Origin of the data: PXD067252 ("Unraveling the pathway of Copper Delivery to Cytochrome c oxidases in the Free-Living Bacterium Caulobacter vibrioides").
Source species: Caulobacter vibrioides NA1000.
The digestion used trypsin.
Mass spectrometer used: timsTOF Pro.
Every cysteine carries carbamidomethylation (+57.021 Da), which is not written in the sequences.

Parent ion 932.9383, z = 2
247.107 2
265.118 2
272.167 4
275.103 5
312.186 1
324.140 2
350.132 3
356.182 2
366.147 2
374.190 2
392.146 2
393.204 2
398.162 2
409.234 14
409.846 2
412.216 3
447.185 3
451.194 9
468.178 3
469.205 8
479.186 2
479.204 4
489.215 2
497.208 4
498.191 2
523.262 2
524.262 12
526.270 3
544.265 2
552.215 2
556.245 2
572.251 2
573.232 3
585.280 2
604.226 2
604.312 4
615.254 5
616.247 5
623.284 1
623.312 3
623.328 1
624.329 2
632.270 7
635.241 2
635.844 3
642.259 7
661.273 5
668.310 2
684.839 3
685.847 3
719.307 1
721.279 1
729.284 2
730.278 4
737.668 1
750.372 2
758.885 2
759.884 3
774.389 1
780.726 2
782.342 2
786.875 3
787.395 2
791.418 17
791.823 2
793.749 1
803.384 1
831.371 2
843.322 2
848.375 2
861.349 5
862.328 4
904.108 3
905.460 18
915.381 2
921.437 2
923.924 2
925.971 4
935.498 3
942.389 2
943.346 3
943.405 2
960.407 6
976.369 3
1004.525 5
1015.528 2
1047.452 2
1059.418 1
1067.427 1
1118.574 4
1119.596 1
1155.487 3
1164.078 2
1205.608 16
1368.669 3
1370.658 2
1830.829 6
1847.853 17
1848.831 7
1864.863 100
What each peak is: y_2 272.167 | y_3 409.234 | y_4 524.262 | y_5 623.328 | y_7 791.418 | y_8 905.460 | y_9 1004.525 | y_10 1118.574 | y_11 1205.608 | y_12 1368.669 | y_12^2 684.839 | y_14^2 786.875 | b_3 350.132 | b_4 497.208 | b_7 861.349 | b_8 960.407 | y_7-NH3 774.389 | b_2-H2O 275.103 | b_4-H2O 479.186 | b_5-H2O 642.259 | b_6-H2O 729.284 | b_7-H2O 843.322 | b_8-H2O 942.389 | a_2 265.118 | precursor-H2O^2 923.924 | precursor 1864.863
Assignment: EYGFYSNVNPAVDHPR, 99%
Modified residues: none; Calculated monoisotopic mass: 1863.8540 Da; Precursor error: +4.3 ppm; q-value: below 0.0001; Organism: Caulobacter vibrioides; Measured neutral mass: 1863.862 Da; Order not shown by the fragments: E1-Y2, P10-A11, P15-R16